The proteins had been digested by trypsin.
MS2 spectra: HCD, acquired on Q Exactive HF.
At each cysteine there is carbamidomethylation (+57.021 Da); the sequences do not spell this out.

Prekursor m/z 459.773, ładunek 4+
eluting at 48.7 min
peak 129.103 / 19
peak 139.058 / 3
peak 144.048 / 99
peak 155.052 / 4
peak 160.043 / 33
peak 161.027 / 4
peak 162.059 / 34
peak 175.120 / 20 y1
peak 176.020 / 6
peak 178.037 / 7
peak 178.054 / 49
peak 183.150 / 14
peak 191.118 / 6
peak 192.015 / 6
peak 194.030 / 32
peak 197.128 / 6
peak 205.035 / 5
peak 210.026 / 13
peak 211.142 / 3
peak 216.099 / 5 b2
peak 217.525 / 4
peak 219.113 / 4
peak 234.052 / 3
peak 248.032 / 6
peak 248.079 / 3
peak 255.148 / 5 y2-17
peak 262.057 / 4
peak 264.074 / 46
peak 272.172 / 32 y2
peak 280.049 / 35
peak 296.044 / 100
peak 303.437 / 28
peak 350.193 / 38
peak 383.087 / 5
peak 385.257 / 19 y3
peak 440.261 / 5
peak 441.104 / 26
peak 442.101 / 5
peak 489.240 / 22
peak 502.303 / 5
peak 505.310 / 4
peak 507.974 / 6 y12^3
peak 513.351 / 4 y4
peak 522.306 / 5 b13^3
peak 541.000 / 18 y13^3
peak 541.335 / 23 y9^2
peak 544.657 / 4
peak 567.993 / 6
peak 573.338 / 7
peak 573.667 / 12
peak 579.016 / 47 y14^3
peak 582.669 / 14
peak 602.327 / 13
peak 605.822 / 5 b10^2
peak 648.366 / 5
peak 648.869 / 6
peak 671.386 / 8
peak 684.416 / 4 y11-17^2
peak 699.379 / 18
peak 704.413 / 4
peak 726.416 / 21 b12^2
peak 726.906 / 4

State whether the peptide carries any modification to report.
No modification to report.

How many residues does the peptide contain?
The peptide is 15 residues long.

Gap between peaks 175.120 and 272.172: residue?
Delta = 97.052; match: proline (P) (residue mass 97.053).

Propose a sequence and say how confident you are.
TNVHFRRPTTLKLPR
Posterior probability: 99%

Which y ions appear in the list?
y1, y2, y3, y4, y9, y12, y13 and y14.

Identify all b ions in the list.
b2, b10, b12 and b13.

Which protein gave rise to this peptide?
Large ribosomal subunit protein uL23 N-terminal domain-containing protein (Dvir\GJ12535, B4LBU6), residues 162 to 176.

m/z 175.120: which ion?
The ion observed at m/z 175.120 is y1. It represents the last residue (R), charge 1+.